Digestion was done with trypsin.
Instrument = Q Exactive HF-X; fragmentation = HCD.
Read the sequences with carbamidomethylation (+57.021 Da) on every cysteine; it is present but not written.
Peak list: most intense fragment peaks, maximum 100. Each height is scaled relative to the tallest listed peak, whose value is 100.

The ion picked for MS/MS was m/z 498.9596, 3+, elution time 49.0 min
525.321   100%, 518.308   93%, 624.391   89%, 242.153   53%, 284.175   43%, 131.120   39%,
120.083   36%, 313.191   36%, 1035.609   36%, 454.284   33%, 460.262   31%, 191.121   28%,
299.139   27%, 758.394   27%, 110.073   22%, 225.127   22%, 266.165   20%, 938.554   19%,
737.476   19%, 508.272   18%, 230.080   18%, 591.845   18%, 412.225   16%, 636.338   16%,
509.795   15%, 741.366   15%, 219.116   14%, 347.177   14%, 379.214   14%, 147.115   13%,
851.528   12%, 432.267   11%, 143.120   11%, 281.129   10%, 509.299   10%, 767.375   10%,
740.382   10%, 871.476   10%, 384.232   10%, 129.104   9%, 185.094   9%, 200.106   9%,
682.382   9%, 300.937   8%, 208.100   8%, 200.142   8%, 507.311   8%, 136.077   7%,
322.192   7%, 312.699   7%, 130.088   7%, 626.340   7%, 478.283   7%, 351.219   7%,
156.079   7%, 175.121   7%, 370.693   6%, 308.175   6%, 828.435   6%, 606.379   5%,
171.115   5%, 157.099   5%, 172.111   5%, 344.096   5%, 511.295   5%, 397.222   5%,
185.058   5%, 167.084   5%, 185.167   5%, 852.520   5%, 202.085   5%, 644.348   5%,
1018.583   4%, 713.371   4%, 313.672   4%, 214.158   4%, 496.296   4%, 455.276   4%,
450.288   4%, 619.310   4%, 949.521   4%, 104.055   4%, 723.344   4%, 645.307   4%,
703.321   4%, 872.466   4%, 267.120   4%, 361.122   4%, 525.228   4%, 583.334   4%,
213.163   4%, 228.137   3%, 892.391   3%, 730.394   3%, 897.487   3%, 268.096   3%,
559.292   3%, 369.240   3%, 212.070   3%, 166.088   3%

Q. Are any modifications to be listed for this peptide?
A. No.

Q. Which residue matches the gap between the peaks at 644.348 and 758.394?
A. Peak-to-peak difference 114.046; matches asparagine (N), residue mass 114.043.

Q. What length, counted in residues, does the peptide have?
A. Residue count: 14.

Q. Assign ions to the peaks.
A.
110.07: imm(H)
120.08: imm(F)
129.10: y1-H2O
130.09: y1-NH3
143.12: internal VA-CO
147.12: y1
157.10: internal PS-CO
167.08: internal PS-H2O
171.12: internal VA
172.11: internal QA-CO
185.09: internal PS
185.17: internal IV-CO
191.12: internal AF-CO
200.11: internal QA
200.14: internal NI-CO
202.09: internal SN
213.16: internal IV
214.16: a2
219.12: internal AF
225.13: b2-NH3
228.14: internal NI
242.15: b2
266.17: y2-H2O
281.13: internal PSN-H2O
284.18: y2
299.14: internal PSN
308.18: internal GIH
312.70: y6^2
313.19: b3
347.18: internal QAF
369.24: y7^2
379.21: internal AGIH
412.23: internal PSNI
432.27: a4
454.28: y4
460.26: b4
509.30: y10-H2O^2
509.80: y10-NH3^2
511.30: internal PSNIV
518.31: y10^2
525.32: y5
583.33: y11-NH3^2
591.85: y11^2
624.39: y6
626.34: b6-H2O
644.35: b6
682.38: y13-H2O^2
730.39: a7
737.48: y7
740.38: b7-H2O
741.37: b7-NH3
758.39: b7
851.53: y8
871.48: b8
938.55: y9
1018.58: y10-NH3
1035.61: y10

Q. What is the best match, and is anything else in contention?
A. IQAFPSNIVAGIHK
Confidence: confident

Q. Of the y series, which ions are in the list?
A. y1, y2, y4, y5, y6, y7, y8, y9, y10 and y11.

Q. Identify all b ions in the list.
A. b2, b3, b4, b6, b7 and b8.

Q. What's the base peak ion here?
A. m/z 525.321 is y5: the last 5 residues (AGIHK), charge 1+.

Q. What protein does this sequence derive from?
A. LemA family protein (RAK27_03005, A0AAW9JZN5, Carnobacterium maltaromaticum), residues 150 to 163.